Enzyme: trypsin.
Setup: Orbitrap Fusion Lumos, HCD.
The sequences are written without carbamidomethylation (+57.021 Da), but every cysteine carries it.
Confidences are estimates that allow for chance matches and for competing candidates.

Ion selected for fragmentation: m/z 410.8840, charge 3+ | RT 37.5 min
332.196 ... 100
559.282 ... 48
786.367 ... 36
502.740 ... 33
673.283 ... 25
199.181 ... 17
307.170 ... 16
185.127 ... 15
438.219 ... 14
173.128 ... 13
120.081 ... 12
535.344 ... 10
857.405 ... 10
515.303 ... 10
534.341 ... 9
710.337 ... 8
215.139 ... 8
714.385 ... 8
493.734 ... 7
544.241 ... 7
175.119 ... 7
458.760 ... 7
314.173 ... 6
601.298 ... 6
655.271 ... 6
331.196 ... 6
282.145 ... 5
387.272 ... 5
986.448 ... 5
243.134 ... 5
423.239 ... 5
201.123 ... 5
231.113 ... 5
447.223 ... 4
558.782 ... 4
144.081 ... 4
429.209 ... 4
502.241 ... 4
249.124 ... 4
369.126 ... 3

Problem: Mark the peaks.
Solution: 332.196 y2; 559.282 y8 2+; 502.740 y7 2+; 199.181 a2; 307.170 y4 2+; 185.127 y1; 438.219 y6 2+; 120.081 Imm-F; 215.139 int LE-CO; 493.734 y7-H2O 2+; 544.241 int FDR[Label:13C(6)15N(4)]D; 282.145 int DR[Label:13C(6)15N(4)]; 243.134 int LE; 447.223 y3; 429.209 y3-H2O

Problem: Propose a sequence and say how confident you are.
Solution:
1. ILEFDR[Label:13C(6)15N(4)]DFR[Label:13C(6)15N(4)] (confident)

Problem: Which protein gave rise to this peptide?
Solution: Unconventional myosin-Id (MYO1D, O94832), residues 496 to 504.